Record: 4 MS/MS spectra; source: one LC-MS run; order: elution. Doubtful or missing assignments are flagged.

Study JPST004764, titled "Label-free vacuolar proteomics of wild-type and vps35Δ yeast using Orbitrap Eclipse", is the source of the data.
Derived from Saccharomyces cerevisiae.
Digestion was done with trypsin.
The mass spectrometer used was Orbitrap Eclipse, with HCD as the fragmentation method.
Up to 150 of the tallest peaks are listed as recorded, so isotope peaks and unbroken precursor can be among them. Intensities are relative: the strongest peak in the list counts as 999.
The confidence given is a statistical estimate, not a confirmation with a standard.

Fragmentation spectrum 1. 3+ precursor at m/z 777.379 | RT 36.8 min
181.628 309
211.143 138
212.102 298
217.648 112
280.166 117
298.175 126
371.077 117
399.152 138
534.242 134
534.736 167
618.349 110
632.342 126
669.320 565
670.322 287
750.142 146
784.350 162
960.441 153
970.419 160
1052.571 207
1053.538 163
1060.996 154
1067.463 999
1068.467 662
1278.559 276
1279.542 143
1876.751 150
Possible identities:
- IPTVVQDK[Carbamidomethyl]NPNPADDPDFYK | toss-up, 40%
Assigned peaks: y9 (1067.46), y9 13C (1068.47), y5 (669.32), int NP (212.10), y5 13C (670.32), y11 (1278.56), b9 (1052.57), y6 (784.35), y8 (970.42), y16++ (960.44), int PADD (399.15), b2 (211.14), y9++ (534.24), int PTV (298.18), b11++ (632.34), int PTV-H2O (280.17)

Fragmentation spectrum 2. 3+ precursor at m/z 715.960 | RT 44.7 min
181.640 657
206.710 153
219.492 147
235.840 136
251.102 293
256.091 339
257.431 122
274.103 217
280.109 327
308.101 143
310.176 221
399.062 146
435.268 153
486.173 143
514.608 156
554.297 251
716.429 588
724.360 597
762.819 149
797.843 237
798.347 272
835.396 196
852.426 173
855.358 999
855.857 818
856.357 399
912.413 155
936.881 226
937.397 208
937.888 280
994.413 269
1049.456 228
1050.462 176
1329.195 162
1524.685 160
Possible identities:
- GTDYN[Deamidated]ADDLMHDDQPFYK | likely, 75%
Assigned peaks: y14++ (855.36), y14++ 13C (855.86), y14++ 13C2 (856.36), b3-H2O (256.09), y13++ 13C (798.35), y16++ (994.41), y4 (554.30), y13++ (797.84), y8 (1049.46), y15++ (936.88), y2 (310.18), b3 (274.10), y8 13C (1050.46), y7 (912.41)

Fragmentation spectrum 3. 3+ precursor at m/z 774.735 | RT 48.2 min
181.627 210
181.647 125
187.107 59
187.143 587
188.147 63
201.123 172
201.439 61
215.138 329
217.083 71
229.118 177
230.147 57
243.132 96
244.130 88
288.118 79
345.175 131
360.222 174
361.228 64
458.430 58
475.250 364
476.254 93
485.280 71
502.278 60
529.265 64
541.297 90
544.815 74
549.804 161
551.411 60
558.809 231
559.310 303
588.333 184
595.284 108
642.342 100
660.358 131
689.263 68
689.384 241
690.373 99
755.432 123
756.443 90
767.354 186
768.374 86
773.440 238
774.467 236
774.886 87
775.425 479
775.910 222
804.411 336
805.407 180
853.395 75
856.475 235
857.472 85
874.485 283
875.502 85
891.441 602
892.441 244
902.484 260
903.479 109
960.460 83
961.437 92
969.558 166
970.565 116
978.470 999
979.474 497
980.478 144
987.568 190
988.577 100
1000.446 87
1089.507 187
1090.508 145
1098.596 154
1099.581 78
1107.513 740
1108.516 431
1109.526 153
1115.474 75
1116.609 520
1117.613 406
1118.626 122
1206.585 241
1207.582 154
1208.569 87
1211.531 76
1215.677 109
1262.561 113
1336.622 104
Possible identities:
- TLTGK[Carboxymethyl]TITLEVESSDTIDNVK | likely, 70%
Assigned peaks: y9 (978.47), y10 (1107.51), y8 (891.44), a2 (187.14), b10 (1116.61), y9 13C (979.47), y10 13C (1108.52), b10 13C (1117.61), y4 (475.25), y7 (804.41), b2 (215.14), b5 (559.31), b8 (874.49), y8 13C (892.44), y11 (1206.59), y6 (689.38), b8-H2O (856.48), b10++ (558.81), b9 (987.57), y10-H2O (1089.51), y5 (588.33), int EV (229.12), y3 (360.22), int EV-CO (201.12), b9-H2O (969.56), b10-H2O++ (549.80), y11 13C (1207.58), b10-H2O (1098.60), y10 13C2 (1109.53), y10-H2O 13C (1090.51), y9 13C2 (980.48), b6 (660.36), int TGK[Carboxymethyl] (345.18), b7-H2O (755.43), b10 13C2 (1118.63), b9-H2O 13C (970.57), b11 (1215.68), y11-NH3++ (595.28), b6-H2O (642.34), b9 13C (988.58), int LE (243.13), y4 13C (476.25), y9-NH3 (961.44), b5-H2O (541.30), int GK[Carboxymethyl] (244.13), b8-H2O 13C (857.47), y9-H2O (960.46), b10-NH3 (1099.58), b9-H2O++ (485.28), int ES (217.08), y3 13C (361.23), a2 13C (188.15)

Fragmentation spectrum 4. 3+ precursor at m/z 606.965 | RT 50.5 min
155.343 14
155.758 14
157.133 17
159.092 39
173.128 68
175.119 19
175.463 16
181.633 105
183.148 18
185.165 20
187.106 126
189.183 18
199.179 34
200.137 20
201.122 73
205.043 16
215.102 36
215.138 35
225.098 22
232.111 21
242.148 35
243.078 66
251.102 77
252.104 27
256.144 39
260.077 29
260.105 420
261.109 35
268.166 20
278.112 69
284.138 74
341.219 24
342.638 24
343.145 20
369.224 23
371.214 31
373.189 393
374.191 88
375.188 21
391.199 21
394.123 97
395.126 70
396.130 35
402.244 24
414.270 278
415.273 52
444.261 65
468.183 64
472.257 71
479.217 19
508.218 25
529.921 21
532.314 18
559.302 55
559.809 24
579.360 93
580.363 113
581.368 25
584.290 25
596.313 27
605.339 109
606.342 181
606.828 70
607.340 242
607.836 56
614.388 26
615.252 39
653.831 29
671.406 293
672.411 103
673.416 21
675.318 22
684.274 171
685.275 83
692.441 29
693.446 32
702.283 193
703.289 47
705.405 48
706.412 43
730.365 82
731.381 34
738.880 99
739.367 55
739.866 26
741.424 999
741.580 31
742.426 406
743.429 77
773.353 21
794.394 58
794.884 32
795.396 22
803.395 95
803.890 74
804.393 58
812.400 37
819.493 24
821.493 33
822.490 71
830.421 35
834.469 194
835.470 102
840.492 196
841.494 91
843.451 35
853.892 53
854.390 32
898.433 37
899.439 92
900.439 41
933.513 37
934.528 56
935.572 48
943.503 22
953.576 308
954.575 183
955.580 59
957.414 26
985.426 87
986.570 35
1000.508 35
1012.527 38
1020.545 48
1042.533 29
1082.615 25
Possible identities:
- HSQDFSPWYGSIPGLK | near certain, 99%
Modified residues: none
Molecular formula: C85H119N21O24
Matched intensity: 20%
Backbone bonds with an ion: 9 of 15
Assigned peaks: y7 (671.41), y4 (414.27), y8 (834.47), b6 (702.28), b6-H2O (684.27), y7 13C (672.41), y8 13C (835.47), b6-H2O 13C (685.28), b4 (468.18), y10++ (559.30), y4 13C (415.27), y9 (1020.55), b6 13C (703.29), imm(W) (159.09), b5 (615.25), y6 (614.39), b6-H2O++ (342.64), b2 (225.10), y7 13C2 (673.42), int IPG (268.17)